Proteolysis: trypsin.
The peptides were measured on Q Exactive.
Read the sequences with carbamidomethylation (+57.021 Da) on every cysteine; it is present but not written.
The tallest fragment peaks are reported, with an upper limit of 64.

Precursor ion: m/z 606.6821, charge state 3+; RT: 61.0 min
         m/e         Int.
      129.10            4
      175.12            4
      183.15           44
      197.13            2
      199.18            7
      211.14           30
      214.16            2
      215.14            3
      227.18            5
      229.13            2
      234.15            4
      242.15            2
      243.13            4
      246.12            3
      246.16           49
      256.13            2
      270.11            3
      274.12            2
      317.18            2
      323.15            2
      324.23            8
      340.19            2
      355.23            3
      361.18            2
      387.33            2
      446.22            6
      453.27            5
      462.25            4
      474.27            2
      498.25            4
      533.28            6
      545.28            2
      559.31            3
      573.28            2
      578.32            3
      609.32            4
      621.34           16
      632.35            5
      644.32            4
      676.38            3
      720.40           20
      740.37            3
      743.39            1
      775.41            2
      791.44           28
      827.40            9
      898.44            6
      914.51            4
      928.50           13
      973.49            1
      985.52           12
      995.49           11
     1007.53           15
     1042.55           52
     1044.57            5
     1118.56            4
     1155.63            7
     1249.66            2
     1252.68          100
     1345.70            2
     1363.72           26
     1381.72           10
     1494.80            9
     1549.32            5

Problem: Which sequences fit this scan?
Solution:
1) IPIIEPIGGHAVFLDAR (99%)

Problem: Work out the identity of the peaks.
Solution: 175.12 = y1+; 183.15 = a2+; 211.14 = b2+; 215.14 = IE-CO internal; 229.13 = y2-NH3+; 243.13 = IE internal; 246.16 = y2+; 323.15 = GGHA internal; 324.23 = b3+; 340.19 = IEP internal; 361.18 = y3+; 453.27 = PIIE internal; 462.25 = PIGGH internal; 474.27 = y4+; 533.28 = PIGGHA internal; 578.32 = y11++; 621.34 = y5+; 720.40 = y6+; 791.44 = y7+; 928.50 = y8+; 985.52 = y9+; 1042.55 = y10+; 1155.63 = y11+; 1252.68 = y12+; 1363.72 = y13-H2O+; 1381.72 = y13+; 1494.80 = y14+
Likely also present: ILQLGETAPASMGEYLK [z=3] - 227.18 = b2+; 355.23 = b3+; 609.32 = y5+; 740.37 = y6+; 827.40 = y7+; 898.44 = y8+; 995.49 = y9+